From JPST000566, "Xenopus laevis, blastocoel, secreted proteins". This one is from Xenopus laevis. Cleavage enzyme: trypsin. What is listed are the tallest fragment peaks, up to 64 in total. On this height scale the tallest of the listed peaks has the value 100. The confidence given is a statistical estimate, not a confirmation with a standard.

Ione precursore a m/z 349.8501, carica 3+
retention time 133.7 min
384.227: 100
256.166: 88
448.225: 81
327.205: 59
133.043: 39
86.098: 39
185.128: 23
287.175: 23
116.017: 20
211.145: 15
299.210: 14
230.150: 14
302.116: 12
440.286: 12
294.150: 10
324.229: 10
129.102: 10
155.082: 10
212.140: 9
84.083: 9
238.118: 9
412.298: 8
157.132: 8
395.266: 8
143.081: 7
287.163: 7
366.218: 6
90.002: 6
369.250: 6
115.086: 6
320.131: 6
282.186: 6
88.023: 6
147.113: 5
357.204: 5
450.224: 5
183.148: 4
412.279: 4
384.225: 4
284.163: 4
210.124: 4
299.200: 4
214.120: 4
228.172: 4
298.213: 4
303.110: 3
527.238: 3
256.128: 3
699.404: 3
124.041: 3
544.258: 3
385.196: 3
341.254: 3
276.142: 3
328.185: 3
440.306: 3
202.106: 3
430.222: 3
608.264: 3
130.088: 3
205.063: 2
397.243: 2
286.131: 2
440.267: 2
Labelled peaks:
147.11  y1
294.15  y2
448.23  y4
608.26  y5
143.08  b2
256.17  b3
327.21  b4
440.29  b5
129.10  y1-H2O
130.09  y1-NH3
230.15  y2-CH4SO
276.14  y2-H2O
287.18  y3-CH4SO
384.23  y4-CH4SO
544.26  y5-CH4SO
115.09  a2
228.17  a3
299.21  a4
412.30  a5
298.21  int(LAL)
302.12  int(PGM[Oxidation])
369.25  int(ALAL)
84.08  imm(K-NH3)
86.10  imm(L/I)
133.04  imm(C(cam))
Possible sequences:
1. AALALC[Carbamidomethyl]PGM[Oxidation]K [0.98]
PTMs: carbamidomethylation on C6 and oxidation on M9; Elemental formula: C44H78N12O13S2; Calculated monoisotopic mass: 1046.5253 Da; Cleavages seen: 7 of 9; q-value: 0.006; Precursor neutral mass: 1046.528 Da; Order taken from the database: P7-G8